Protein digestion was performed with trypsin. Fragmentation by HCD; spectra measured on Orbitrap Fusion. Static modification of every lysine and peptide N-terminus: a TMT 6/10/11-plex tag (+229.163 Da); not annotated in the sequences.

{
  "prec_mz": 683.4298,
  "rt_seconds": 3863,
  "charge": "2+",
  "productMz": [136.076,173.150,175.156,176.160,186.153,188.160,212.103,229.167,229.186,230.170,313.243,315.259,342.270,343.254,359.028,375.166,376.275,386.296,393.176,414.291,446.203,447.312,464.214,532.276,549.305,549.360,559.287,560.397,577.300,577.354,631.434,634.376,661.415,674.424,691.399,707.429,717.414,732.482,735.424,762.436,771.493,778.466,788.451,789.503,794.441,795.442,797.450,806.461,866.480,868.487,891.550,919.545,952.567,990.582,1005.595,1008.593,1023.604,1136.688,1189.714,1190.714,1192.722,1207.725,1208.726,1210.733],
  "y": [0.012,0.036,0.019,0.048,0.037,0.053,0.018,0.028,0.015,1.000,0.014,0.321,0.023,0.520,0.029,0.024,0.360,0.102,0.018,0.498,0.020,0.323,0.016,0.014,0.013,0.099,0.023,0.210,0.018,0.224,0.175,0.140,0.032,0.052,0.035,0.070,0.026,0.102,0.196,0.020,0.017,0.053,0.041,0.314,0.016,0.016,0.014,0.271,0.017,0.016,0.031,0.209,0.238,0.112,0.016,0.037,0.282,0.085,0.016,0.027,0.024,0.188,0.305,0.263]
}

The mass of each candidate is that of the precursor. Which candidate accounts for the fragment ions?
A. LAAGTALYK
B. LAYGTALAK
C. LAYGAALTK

Answer: B
In terms of matched b and y ions, the counts are 6 for A, 16 for B and 10 for C.

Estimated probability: 99%
Assignments: 136.08: immonium Y, 230.17: whole tag, 315.26: a1, 343.25: b1, 376.28: y1, 386.30: a2, 393.18: internal AYGT, 414.29: b2, 447.31: y2, 549.36: a3, 560.40: y3, 577.35: b3, 631.43: y4, 634.38: b4, 674.42: precursor-H2O++, 707.43: a5, 717.41: b5-H2O, 732.48: y5, 735.42: b5, 771.49: y6-H2O, 778.47: a6, 788.45: b6-H2O, 789.50: y6, 806.46: b6, 891.55: a7, 919.55: b7, 952.57: y7, 990.58: b8, 1005.60: y8-H2O, 1023.60: y8